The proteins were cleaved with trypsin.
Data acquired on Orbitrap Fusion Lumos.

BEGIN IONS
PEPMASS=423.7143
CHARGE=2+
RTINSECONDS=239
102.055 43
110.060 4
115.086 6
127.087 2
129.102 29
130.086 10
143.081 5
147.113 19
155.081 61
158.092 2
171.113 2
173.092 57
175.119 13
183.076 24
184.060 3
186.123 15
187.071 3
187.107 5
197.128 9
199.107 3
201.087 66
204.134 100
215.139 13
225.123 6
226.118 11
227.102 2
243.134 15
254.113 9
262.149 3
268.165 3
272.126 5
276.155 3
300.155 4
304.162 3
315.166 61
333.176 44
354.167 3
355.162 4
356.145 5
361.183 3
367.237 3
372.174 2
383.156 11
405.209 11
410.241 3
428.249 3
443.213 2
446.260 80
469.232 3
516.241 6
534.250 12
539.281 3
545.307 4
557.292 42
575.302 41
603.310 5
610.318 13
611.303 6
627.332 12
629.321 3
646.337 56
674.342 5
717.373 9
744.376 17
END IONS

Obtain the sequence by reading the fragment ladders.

A precursor at m/z 423.7143 with charge 2+ means a neutral mass of 845.414 Da.

Starting from water plus a proton (19.018), the y series reads from the C-terminus:
y1 147.113: +128.095 = K
y2 204.134: +57.021 = G
y3 333.176: +129.042 = E
y4 446.260: +113.084 = L/I
y5 575.302: +129.042 = E
y6 646.337: +71.035 = A
y7 717.373: +71.036 = A
Going from the last y ion to the whole peptide (MH+): 129.05 = E

b ladder, read from the N-terminal end, beginning with a proton (1.007):
b2 201.087: +200.080 = a gap that fits A + E (order open)
b3 272.126: +71.039 = A

So the match is EAAELEGK, and its mass works out to 845.413 Da. Telling L from I takes more than these masses.

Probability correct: 99%
Ions assigned:
- y2, 204.134
- y4, 446.260
- b2, 201.087
- y3-H2O, 315.166
- a2, 173.092
- y6, 646.337
- y3, 333.176
- a1, 102.055
- y5-H2O, 557.292
- y5, 575.302
- y1-H2O, 129.102
- b2-H2O, 183.076
- y1, 147.113
- int EL, 243.134
- y2-H2O, 186.123
- int EL-CO, 215.139
- b4-H2O, 383.156
- y1-NH3, 130.086
- b3-H2O, 254.113
- y7, 717.373
- int AA-CO, 115.086
- int EL-H2O, 225.123
- int AA, 143.081
- y2-NH3, 187.107
- b3, 272.126
- int LEG, 300.155
- int ELE-H2O, 354.167
- int EG, 187.071
- y4-H2O, 428.249
- int AELE, 443.213
- int ELE, 372.174